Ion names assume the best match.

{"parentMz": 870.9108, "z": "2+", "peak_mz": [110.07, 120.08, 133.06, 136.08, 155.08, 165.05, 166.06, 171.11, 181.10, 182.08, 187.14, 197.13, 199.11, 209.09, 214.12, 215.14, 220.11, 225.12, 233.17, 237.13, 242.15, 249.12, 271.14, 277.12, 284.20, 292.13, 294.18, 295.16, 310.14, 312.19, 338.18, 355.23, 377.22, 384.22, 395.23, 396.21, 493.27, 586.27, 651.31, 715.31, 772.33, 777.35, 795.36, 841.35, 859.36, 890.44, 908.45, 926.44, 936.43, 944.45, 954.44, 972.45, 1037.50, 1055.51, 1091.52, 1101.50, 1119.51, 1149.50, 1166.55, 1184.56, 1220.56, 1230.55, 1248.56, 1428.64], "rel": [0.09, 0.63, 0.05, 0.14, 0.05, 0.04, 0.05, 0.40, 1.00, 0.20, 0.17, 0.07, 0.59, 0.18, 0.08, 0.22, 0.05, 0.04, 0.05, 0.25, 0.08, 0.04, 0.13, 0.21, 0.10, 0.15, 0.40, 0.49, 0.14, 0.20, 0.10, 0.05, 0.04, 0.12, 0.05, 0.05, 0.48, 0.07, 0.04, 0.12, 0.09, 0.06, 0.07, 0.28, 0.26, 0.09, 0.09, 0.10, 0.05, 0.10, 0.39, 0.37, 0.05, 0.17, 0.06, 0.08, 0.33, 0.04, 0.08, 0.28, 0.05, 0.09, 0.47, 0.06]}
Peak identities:
182.08,y1
295.16,y2
396.21,y3
493.27,y4
237.13,b2
338.18,b3
586.27,b5
715.31,b6
772.33,b7
859.36,b8
972.45,b9
1119.51,b10
1248.56,b11
651.31,b6-CH4SO
795.36,b8-CH4SO
841.35,b8-H2O
908.45,b9-CH4SO
954.44,b9-H2O
1055.51,b10-CH4SO
1101.50,b10-H2O
1184.56,b11-CH4SO
1230.55,b11-H2O
1428.64,b13-H2O
944.45,a9
1091.52,a10
1220.56,a11
171.11,int. PT-CO
181.10,int. PT-H2O
187.14,int. TL-CO
197.13,int. TL-H2O
199.11,int. PT
215.14,int. TL
249.12,int. FE-CO
277.12,int. FE
294.18,int. PTL-H2O
312.19,int. PTL
110.07,immonium H
120.08,immonium F
136.08,immonium Y
Sequence: VHTTM(ox)EGSLFEPTLY
Probability: 99%
Modifications: oxidation on M5
Molecular formula: C78H117N17O26S
Monoisotopic mass: 1739.8076 Da
Order taken from the database: V1-H2, T4-M5

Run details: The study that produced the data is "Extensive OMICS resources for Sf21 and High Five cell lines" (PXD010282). Species listed for the study: Spodoptera frugiperda and Trichoplusia ni. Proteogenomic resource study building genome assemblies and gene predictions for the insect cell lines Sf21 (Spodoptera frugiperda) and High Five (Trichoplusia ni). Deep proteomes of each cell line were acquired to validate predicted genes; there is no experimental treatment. Sample details: strain: Sf21; material: cells; extract: tryptic peptides, high pH reversed-phase prefractionated; method: MaxQuant Andromeda peak list, HCD FTMS. enzyme=trypsin. The software merged each recognised isotope cluster into one peak at charge 1.